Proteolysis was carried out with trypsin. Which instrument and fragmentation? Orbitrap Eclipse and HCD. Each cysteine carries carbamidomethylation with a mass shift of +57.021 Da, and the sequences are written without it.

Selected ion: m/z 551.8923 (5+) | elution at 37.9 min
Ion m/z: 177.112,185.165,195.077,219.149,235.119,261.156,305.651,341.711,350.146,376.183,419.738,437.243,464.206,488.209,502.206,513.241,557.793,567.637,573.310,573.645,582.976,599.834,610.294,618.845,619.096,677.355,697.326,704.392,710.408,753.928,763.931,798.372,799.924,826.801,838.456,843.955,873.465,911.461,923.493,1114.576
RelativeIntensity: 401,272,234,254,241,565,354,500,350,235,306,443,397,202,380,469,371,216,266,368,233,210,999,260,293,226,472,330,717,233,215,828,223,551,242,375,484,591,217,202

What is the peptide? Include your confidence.
#1 GIFRVHQFEKVEQFVLTSPHDNK [0.99]

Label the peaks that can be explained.
ion	m/z
y2	261.16
y3	376.18
y4	513.24
y5	610.29
y5 2+	305.65
y6	697.33
y7	798.37
y8	911.46
b6	710.41
b7 2+	419.74
b9	1114.58
b9 2+	557.79
b13 2+	799.92
b14 2+	873.47
int. PH	235.12
int. PHD	350.15

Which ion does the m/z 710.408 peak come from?
Peak m/z 710.408 -> b6: the first 6 residues (GIFRVH), charge 1+.

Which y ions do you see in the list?
y2, y3, y4, y5, y6, y7 and y8.